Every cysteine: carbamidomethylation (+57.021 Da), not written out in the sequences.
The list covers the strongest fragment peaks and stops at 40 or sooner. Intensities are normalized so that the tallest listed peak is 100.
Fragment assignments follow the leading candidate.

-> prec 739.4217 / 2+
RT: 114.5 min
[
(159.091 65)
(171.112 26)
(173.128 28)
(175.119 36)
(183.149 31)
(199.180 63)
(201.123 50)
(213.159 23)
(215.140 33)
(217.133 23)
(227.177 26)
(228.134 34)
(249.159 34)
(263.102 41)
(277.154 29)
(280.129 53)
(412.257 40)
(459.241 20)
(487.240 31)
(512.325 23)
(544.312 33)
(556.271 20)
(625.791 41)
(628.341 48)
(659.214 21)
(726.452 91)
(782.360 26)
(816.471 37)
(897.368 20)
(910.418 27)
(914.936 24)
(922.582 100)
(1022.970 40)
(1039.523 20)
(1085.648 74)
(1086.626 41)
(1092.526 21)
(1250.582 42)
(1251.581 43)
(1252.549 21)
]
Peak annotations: [(280.129, "y2 +NF"), (556.271, "y4 +YL"), (512.325, "b5"), (726.452, "b7 +TL"), (412.257, "b8 2+ +P"), (922.582, "b9 +V"), (1085.648, "b10 +Y"), (263.102, "y2-NH3")]
ID: KANVVTLPVYLNF
Estimated confidence: 0.99
Mods: none
Monoisotopic mass: 1476.8341 Da
Intensity explained: 29%
Bond coverage: 6 of 12
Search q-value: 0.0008
Precursor neutral mass: 1476.829 Da
Stretches of unproven order: K1-V5, T6-L7, N12-F13

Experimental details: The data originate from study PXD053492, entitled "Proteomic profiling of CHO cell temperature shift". Biological source: Cricetulus griseus. Sample details: strain: CHO-K1 (monoclonal antibody producing); material: cells; medium: SFM-II; treatment: temperature shift to 31 °C. Digest: trypsin. Spectra from Orbitrap Eclipse, fragmentation method HCD.